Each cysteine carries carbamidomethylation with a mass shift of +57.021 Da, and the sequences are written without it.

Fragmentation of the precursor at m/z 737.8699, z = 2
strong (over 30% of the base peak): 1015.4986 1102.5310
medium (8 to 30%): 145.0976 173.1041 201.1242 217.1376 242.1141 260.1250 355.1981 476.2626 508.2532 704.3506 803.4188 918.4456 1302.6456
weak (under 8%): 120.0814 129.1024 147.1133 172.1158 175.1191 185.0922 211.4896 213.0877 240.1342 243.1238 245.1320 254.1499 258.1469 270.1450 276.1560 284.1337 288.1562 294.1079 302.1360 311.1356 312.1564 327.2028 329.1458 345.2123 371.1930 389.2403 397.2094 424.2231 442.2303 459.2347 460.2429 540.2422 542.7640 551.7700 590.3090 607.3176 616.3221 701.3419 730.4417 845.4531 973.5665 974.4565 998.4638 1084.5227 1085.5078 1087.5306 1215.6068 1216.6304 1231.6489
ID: TASLSPDVNNPGFR, probability 99%
Mods: none; Monoisotopic mass: 1473.7212 Da; Intensity explained: 73%; Protein match: Methionine synthase (metH, Q57FI9); Protein's organism: Brucella abortus; Observed mass: 1473.725 Da; Residues whose order the peaks leave open: T1-A2, P11-F13
Labelled peaks: 120.0814 imm(F), 145.0976 a2, 175.1191 y1, 185.0922 int(SP), 201.1242 int(SL), 213.0877 int(PD), 242.1141 b3-H2O, 260.1250 b3, 270.1450 int(SLS-H2O), 288.1562 int(SLS), 312.1564 int(PDV), 329.1458 int(DVN), 355.1981 b4-H2O, 442.2303 b5-H2O, 459.2347 y4-NH3, 460.2429 b5, 476.2626 y4, 508.2532 y9++, 540.2422 int(PDVNN), 542.7640 y10-H2O++, 551.7700 y10++, 590.3090 y5, 704.3506 y6, 803.4188 y7, 918.4456 y8, 998.4638 y9-NH3, 1015.4986 y9, 1084.5227 y10-H2O, 1085.5078 y10-NH3, 1102.5310 y10, 1215.6068 y11, 1302.6456 y12

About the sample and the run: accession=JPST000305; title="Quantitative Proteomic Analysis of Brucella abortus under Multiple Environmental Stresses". Sample species: Brucella abortus. Brucella abortus was exposed for 3 h to seven single stresses (serum, nutrient starvation, acid/heat/salt/osmotic, peroxide/nitric oxide, oxygen deficiency, iron limitation, polymyxin B) and a combined multi-stress, then compared with a control grown in tryptic soy broth. Label-free proteomics quantified the proteome changes, with two biological and two technical replicates per condition. Sample details: strain: 104-M; material: cells. Peptides were generated by digestion with trypsin. Acquisition instrument: Q Exactive.